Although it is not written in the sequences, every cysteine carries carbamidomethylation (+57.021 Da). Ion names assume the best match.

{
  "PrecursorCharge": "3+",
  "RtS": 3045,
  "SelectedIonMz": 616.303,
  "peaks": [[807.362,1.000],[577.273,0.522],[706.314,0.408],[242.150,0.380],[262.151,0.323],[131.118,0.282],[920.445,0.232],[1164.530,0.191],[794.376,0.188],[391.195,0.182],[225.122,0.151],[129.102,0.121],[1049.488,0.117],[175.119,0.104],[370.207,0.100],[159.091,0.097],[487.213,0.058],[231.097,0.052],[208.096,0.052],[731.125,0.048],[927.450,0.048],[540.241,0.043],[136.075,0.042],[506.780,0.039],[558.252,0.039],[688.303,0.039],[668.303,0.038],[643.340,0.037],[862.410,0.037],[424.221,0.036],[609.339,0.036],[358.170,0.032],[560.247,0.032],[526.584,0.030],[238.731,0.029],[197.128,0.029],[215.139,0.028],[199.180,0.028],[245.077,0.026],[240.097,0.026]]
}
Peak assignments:
807.362  y6
577.273  y4
706.314  y5
242.150  b2
262.151  y2
920.445  y7
794.376  y12-H2O++
391.195  y3
225.122  b2-NH3
1049.488  y8
175.119  y1
370.207  b3
159.091  imm W
487.213  K(gg)DE internal
231.097  TE internal
927.450  b7
558.252  AK(gg)DE internal
688.303  y5-H2O
424.221  b4-NH3
358.170  K(gg)D internal
560.247  y4-NH3
197.128  IT-H2O internal
215.139  IT internal
245.077  DE internal
Best candidate: LQQAK(gg)DEITEWESR
Confidence: 99%
PTMs: a diglycine remnant of ubiquitin on K5
Formula: C78H123N23O29
Calculated monoisotopic mass: 1845.8857 Da
Bonds covered: 10 of 13
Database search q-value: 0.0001
Source protein: Sorting nexin-1 (Snx1, Q9WV80)
Location: 446-459
Residues whose order the peaks leave open: L1-Q2, A4-D6

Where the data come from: The sample was obtained from Mus musculus. Conditions of this sample: material: macrophages; treatment: interleukin-4; extract: K-ε-GG ubiquitin remnant peptide enrichment. The proteins had been digested by trypsin. The peptide ions were fragmented by HCD; the mass spectrometer was Q Exactive.